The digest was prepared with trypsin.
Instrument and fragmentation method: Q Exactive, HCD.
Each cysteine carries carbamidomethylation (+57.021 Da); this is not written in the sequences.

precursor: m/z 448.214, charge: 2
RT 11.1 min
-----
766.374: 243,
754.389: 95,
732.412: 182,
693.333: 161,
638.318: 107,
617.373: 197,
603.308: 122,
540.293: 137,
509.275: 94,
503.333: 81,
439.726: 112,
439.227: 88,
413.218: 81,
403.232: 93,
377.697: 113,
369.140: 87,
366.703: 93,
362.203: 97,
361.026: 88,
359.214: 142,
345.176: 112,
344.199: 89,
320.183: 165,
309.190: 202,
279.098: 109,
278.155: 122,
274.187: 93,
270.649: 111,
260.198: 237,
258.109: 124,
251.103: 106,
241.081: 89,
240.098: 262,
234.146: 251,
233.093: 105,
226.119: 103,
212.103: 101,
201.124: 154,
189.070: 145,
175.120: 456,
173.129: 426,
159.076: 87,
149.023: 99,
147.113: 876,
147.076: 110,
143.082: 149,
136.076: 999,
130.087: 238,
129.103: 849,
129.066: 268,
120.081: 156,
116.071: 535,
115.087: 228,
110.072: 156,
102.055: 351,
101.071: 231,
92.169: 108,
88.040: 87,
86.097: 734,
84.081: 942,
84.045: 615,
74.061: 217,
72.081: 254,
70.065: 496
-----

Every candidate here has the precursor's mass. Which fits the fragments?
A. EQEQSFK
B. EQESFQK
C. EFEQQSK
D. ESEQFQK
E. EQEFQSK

The peptide is EQEFQSK (E). Matched fragment ions of the b and y series: 5 for A, 5 for B, 4 for C, 2 for D and 7 for E.

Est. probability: 0.99
Labelled peaks:
ion	m/z
immonium E-H2O	84.045
immonium K-NH3	84.081
immonium Q	101.071
a1+	102.055
immonium F	120.081
y1-H2O+	129.103
y1-NH3+	130.087
y1+	147.113
y2+	234.146
b2-H2O+	240.098
b2-NH3+	241.081
b2+	258.109
y3-H2O+	344.199
y3-NH3+	345.176
y3+	362.203
b3-H2O+	369.140
y4+	509.275
y5+	638.318
y6+	766.374